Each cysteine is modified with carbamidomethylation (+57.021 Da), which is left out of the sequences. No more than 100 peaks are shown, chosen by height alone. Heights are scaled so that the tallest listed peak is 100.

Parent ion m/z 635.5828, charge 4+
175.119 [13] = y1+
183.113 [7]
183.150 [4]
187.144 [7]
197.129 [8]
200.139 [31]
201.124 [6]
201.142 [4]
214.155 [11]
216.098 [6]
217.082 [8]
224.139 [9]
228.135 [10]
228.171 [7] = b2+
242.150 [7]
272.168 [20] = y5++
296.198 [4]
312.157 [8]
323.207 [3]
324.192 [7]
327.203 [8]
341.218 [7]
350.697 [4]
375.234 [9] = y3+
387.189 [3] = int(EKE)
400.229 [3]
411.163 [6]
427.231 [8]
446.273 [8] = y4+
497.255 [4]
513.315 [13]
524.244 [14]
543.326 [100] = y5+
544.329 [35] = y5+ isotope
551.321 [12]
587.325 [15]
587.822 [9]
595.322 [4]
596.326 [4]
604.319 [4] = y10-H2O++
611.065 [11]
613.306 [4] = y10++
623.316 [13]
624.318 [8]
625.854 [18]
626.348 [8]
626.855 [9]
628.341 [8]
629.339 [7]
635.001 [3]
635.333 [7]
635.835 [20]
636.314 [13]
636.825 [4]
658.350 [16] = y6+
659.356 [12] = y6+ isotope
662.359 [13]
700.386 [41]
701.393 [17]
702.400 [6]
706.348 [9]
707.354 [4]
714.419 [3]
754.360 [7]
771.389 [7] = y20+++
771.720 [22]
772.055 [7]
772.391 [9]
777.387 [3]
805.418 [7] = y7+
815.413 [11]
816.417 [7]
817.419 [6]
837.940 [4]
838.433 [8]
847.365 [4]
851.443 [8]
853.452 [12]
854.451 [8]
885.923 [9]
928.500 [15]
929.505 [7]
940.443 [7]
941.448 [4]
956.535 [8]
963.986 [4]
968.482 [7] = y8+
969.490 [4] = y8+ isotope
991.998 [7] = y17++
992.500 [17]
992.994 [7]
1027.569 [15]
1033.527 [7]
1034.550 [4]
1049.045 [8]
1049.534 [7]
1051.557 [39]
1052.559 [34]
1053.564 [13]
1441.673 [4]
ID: VKDTIGSQLDKEKEYFDPATVR [99%]
Modifications: none
Chemical formula: C112H179N29O38
Calculated monoisotopic mass: 2538.2966 Da
Bonds covered: 10 of 21
From protein: Zinc finger homeobox protein 3 (ZFHX3, Q15911)
Position in protein: 3052-3073
Protein's organism: Homo sapiens
Neutral mass: 2538.302 Da
Residues the ladder does not order: V1-K2, D3-I5, G6-E12, K13-E14, T20-V21

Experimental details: The sample was prepared from Homo sapiens. Sample details: strain: COLO320. Digestion was done with trypsin. Spectra were acquired by HCD fragmentation.